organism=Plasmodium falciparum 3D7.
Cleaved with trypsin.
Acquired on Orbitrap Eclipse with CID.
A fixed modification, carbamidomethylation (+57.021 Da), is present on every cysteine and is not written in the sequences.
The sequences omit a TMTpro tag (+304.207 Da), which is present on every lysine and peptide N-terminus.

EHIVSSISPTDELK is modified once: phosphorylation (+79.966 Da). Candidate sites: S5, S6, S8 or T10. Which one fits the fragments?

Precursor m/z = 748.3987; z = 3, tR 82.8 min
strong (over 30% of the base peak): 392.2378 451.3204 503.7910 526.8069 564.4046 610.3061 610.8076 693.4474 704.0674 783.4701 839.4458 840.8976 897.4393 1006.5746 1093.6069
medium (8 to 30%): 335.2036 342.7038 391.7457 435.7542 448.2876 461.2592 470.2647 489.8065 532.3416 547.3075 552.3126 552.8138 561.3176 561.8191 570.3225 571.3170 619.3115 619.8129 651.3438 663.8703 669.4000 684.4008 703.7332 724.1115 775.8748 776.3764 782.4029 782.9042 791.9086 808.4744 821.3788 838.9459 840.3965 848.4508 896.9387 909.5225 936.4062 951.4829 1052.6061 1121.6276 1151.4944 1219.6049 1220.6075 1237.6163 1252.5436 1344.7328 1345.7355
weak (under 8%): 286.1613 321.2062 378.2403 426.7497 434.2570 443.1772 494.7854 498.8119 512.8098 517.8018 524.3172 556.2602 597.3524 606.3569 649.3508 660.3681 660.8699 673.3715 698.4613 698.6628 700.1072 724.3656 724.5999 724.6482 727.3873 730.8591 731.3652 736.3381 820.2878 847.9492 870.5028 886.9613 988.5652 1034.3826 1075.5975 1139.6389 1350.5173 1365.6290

Judged by b5²⁺ at 435.7542 and b5 at 870.5028, the fit is to S6 and not to S5. Checked against y7²⁺ at 547.3075 and y7 at 1093.6069: S6 fits, no fit for S8. y6²⁺ at 503.7910, y6 at 1006.5746 and y7 at 1093.6069 can be explained by S6 but not by T10. The site is S6, and the peptide is written EHIVSS[+79.9663]ISPTDELK.

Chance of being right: 90%
Could also be: EHIVS[+79.9663]SISPTDELK (prob. 5%)
Peak labels, taking the likeliest candidate: 286.1613: b2²⁺; 342.7038: b3²⁺; 392.2378: b4²⁺; 426.7497: b5-H2O²⁺; 434.2570: b1; 435.7542: b5²⁺; 443.1772: internal PTDE; 451.3204: y1; 470.2647: b6-H3PO4²⁺; 494.7854: y6-H2O²⁺; 503.7910: y6²⁺; 526.8069: b7-H3PO4²⁺; 547.3075: y7²⁺; 556.2602: internal PTDEL; 564.4046: y2; 570.3225: b8-H3PO4²⁺; 571.3170: b2; 610.3061: b8-H2O²⁺; 610.8076: b8-H2O²⁺ 13C; 619.3115: b8²⁺; 619.8129: b8²⁺ 13C; 684.4008: b3; 693.4474: y3; 730.8591: y10²⁺; 731.3652: y10²⁺ 13C; 775.8748: b11²⁺; 776.3764: b11²⁺ 13C; 783.4701: b4; 808.4744: y4; 840.3965: b12²⁺; 847.9492: b13-H3PO4²⁺; 870.5028: b5; 896.9387: b13²⁺; 909.5225: y5; 988.5652: y6-H2O; 1006.5746: y6; 1052.6061: b7-H3PO4; 1075.5975: y7-H2O; 1093.6069: y7; 1139.6389: b8-H3PO4; 1219.6049: b8-H2O; 1220.6075: b8-H2O 13C; 1237.6163: b8